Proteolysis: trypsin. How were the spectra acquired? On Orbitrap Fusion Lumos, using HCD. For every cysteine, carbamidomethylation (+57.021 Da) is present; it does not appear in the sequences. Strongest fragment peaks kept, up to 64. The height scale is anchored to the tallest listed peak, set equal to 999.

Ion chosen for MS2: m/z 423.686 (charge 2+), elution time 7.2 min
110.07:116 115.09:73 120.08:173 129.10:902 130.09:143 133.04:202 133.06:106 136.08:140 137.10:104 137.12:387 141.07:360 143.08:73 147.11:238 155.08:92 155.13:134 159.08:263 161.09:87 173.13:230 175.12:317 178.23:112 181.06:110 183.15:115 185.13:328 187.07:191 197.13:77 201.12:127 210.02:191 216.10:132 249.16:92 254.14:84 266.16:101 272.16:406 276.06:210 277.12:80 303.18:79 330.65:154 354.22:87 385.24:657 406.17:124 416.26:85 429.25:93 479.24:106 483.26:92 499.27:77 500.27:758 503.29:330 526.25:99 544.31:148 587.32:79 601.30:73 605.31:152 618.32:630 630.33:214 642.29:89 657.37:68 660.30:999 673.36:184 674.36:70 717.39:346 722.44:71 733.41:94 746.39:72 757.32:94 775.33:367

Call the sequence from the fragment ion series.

With m/z 423.686 and charge 2+, the precursor has a neutral mass of 845.357 Da.

The y ions, taken from the C-terminus, build up from water plus a proton (19.018):
y1 185.13: +166.11 = R(+10.01)
y2 272.16: +87.03 = S
y3 385.24: +113.08 = L/I
y4 500.27: +115.03 = D
y5 660.30: +160.03 = C(+57.02)
y6 775.33: +115.03 = D
MH+ - last y ion: 71.03 = A

The matched peptide reads ADCDISR[+10.0083] and has a calculated mass of 845.358 Da. Caveat: nothing in these steps tells L from I.

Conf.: 99%
Marked peaks: 133.04 is imm C(cam), 159.08 is a2, 185.13 is y1, 187.07 is b2, 272.16 is y2, 330.65 is y5++, 385.24 is y3, 500.27 is y4, 642.29 is y5-H2O, 660.30 is y5, 757.32 is y6-H2O, 775.33 is y6